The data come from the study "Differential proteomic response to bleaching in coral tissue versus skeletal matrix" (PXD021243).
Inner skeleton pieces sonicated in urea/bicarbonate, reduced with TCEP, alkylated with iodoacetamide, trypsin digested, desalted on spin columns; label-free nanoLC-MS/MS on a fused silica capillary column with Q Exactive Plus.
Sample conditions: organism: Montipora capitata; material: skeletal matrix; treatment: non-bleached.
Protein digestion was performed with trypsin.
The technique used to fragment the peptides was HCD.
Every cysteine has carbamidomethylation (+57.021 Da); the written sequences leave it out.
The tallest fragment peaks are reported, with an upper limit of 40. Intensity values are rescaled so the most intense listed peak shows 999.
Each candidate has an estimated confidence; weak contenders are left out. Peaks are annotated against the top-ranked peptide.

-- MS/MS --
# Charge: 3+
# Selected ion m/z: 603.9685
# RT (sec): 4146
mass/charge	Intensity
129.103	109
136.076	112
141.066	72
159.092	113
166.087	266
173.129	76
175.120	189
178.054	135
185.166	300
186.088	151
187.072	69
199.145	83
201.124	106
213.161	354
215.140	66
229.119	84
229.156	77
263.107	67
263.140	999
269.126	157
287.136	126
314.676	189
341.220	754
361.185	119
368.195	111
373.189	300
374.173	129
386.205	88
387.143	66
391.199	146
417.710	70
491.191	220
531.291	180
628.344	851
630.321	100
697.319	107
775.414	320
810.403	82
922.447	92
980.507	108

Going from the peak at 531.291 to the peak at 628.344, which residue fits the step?
The observed gap, 97.053, agrees with the residue mass of proline (P), 97.053.

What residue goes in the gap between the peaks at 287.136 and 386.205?
That is a gap of 99.069, so it matches valine (V) (residue mass 99.068).

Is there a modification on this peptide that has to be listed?
Yes, modified as follows: oxidation on M11.

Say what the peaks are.
y6 at 628.34, y7 at 775.41, y6++ at 314.68, y1 at 175.12, y5 at 531.29, b3-H2O at 269.13, b2 at 186.09, b3 at 287.14, y3 at 361.19, b4-H2O at 368.20, y8 at 922.45, b4 at 386.21

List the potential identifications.
ANTVLSGGSTM[Oxidation]FPGIADR (0.99)

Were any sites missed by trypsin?
None.

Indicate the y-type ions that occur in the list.
y1, y3, y5, y6, y7 and y8.

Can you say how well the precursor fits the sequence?
Theoretical m/z = 603.9648, thus error = +6.1 ppm.